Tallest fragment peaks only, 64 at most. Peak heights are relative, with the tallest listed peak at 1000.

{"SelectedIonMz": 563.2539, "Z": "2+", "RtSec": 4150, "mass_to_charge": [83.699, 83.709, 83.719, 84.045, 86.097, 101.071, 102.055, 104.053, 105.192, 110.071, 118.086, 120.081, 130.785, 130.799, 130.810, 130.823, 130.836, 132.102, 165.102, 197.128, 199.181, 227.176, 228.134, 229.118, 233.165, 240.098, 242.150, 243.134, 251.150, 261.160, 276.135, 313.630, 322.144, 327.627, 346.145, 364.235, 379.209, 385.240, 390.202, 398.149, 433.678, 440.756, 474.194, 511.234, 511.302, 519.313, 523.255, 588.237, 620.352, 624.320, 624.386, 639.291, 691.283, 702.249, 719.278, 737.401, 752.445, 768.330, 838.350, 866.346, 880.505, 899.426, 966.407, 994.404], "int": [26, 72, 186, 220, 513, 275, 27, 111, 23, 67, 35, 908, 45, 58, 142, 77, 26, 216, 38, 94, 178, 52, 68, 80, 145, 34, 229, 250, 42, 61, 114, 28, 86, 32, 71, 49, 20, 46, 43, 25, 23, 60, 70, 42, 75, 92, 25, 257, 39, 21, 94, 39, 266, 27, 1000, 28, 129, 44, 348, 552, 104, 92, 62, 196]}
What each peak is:
132.102 y1 +I
474.194 b4
588.237 b5 +N
719.278 b6 +M
866.346 b7 +F
433.678 b7²⁺
994.404 b8 +Q
242.150 y2-H2O
243.134 y2-NH3
390.202 y3-NH3
702.249 b6-NH3
691.283 a6
838.350 a7
966.407 a8
276.135 FQ internal
84.045 Imm-Q-NH3
86.097 Imm-L/I
101.071 Imm-Q
104.053 Imm-M
120.081 Imm-F
Peptide matches:
1) SRDDNMFQI 99%
Molecular formula: C46H72N14O17S; Protein match: Activated RNA polymerase II transcriptional coactivator p15 (SUB1, P53999); Protein positions: 58-66; Protein's organism: Homo sapiens; Residues the ladder does not order: S1-D4

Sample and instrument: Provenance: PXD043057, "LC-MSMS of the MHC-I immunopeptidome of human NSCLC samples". Species: Homo sapiens. Experimental condition: material: lung tumor tissue; clinical group: non-small cell lung carcinoma; extract: MHC class I immunoprecipitation (W6/32), eluted peptides. Measurement was carried out with no protease digestion. Run on orbitrap.